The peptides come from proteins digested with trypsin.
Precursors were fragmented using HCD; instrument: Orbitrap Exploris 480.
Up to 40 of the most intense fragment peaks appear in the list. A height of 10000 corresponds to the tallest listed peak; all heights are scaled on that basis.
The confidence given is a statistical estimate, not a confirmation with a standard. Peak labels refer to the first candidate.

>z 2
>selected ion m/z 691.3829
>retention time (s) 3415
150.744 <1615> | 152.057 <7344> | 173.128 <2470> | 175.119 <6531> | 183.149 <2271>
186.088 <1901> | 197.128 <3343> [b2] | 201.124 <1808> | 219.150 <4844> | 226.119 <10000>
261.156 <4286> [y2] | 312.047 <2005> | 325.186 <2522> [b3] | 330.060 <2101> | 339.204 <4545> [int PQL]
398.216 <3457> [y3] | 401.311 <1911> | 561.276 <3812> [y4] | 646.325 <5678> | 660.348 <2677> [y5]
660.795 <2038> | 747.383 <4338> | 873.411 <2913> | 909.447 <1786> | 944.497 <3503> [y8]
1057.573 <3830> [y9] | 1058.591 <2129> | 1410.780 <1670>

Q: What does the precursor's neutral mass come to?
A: By the relation M = (m/z − 1.00728) × 2, M is 1380.751 Da.

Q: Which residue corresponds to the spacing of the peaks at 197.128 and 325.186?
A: For a gap of 128.058, the match is glutamine (Q), with residue mass 128.059.

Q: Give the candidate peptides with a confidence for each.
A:
* VPQLANVVYHNK [high, 99%]

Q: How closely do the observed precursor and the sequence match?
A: We calculate m/z 691.3830, so the error is -0.1 ppm.

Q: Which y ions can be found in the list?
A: y2, y3, y4, y5, y8 and y9.

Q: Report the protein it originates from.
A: Glycine--tRNA ligase beta subunit (glyS, Q1LR94), residues 359 to 370.

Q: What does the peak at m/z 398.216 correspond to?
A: The m/z 398.216 peak is y3, meaning the last 3 residues (HNK), charge 1+.